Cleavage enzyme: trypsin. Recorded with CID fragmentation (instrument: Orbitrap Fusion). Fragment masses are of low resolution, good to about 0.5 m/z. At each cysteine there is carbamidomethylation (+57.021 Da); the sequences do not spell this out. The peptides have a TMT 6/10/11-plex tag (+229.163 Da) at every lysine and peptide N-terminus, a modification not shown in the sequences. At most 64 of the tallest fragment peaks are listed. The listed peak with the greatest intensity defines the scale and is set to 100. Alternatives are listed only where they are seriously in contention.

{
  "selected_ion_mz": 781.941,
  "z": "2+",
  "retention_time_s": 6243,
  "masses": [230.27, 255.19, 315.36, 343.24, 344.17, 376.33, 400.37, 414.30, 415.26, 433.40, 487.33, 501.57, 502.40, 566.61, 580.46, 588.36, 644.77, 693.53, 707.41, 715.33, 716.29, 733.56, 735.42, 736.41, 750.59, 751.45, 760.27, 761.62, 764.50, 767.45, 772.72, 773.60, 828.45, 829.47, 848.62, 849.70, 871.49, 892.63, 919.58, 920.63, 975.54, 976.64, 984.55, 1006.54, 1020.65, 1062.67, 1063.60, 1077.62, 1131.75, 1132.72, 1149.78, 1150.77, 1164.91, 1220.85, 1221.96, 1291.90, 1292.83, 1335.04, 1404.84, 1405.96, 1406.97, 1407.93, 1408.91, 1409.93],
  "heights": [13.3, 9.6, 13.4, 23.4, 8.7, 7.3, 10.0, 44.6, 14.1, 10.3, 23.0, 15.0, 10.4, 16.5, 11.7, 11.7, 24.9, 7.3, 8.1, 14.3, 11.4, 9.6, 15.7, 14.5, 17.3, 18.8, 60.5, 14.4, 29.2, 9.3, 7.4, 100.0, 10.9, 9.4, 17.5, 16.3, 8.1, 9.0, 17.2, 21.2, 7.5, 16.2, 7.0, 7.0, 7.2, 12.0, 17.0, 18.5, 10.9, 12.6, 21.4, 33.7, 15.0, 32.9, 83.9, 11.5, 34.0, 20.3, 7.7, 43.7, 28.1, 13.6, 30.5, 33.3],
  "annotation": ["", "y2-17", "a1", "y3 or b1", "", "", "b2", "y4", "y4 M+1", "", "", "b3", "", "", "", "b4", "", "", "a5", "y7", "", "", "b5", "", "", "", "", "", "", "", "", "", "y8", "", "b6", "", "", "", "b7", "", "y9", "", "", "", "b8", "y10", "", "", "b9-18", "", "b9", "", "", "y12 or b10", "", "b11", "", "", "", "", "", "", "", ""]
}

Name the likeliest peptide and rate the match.
LGTSFLATEAAPR (99%)